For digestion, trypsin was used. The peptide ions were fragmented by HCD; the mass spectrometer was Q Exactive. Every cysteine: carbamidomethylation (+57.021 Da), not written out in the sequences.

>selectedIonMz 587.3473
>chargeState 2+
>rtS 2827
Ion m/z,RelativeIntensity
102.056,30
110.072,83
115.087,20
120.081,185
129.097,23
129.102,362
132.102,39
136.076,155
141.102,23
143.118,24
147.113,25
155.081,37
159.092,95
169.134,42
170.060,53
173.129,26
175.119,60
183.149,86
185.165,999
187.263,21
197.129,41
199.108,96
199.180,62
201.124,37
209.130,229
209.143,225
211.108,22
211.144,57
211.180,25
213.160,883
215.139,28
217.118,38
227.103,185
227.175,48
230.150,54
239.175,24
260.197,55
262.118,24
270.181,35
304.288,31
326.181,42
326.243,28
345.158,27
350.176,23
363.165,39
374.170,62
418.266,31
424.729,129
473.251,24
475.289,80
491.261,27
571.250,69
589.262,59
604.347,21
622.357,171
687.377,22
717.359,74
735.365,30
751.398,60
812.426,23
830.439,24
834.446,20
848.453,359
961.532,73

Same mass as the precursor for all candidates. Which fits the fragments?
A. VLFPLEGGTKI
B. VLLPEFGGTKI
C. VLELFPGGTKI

The answer is B, VLLPEFGGTKI. The matched b and y ions number 6 for A, 11 for B and 6 for C.

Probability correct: 0.99
Peak labels:
ion	m/z
E immonium	102.056
F immonium	120.081
y1	132.102
internal LP-CO	183.149
a2	185.165
internal PE-CO	199.108
internal LL-CO	199.180
internal LP	211.144
b2	213.160
internal PE	227.103
internal LL	227.175
internal TK	230.150
y2	260.197
internal FGG	262.118
b3	326.243
internal FGGT	363.165
internal PEF	374.170
y4	418.266
y8(2+)	424.729
y5	475.289
internal PEFGGT	589.262
y6-H2O	604.347
y6	622.357
y7	751.398
y8-H2O	830.439
y8	848.453
y9	961.532